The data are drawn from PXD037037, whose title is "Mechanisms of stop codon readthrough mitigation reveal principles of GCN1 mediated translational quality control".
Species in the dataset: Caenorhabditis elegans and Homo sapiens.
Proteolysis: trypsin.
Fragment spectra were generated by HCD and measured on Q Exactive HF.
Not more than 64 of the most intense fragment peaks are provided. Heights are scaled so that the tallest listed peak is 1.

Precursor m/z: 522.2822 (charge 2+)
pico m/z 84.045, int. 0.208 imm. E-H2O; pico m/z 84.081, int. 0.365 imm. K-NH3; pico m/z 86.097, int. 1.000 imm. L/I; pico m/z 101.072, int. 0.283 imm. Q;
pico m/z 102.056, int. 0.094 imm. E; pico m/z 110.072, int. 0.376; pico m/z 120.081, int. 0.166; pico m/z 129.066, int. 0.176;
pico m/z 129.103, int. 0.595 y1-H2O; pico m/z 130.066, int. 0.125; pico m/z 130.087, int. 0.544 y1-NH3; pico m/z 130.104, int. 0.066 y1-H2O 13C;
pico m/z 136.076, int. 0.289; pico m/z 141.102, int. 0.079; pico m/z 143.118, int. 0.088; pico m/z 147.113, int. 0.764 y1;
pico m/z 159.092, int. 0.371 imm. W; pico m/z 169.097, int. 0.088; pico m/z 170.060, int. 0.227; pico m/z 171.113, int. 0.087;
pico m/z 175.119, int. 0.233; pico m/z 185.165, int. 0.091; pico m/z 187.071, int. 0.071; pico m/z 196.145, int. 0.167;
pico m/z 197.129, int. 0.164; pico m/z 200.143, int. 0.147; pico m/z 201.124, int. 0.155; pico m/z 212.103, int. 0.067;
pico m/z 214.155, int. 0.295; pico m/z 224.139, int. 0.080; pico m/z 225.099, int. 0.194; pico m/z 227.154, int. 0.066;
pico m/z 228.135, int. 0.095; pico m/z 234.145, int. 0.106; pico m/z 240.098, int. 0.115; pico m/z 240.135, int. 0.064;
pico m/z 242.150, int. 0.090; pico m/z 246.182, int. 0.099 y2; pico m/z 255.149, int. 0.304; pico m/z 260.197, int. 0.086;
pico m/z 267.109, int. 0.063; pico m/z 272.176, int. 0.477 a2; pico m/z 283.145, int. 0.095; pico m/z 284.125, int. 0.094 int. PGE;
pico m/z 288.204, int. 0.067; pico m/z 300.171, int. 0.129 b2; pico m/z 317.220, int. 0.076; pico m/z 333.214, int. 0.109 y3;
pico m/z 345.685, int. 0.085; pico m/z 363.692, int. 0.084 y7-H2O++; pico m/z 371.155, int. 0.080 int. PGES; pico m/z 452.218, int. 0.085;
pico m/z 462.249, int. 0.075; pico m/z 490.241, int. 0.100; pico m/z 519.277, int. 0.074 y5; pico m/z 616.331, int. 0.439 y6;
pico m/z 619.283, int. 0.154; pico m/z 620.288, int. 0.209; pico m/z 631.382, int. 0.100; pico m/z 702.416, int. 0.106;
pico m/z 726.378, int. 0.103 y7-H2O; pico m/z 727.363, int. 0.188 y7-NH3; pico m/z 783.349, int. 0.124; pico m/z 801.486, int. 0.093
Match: WLQPGESVK
Confidence: high
Runners-up: -
Modifications: none | Theoretical neutral mass: 1042.5447 Da | Precursor error: +4.9 ppm | Bonds covered: 6 of 8 | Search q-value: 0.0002 | Taxon: Caenorhabditis elegans | Observed mass: 1042.550 Da | Order not fixed by the main ion series: W1-L2, G5-E6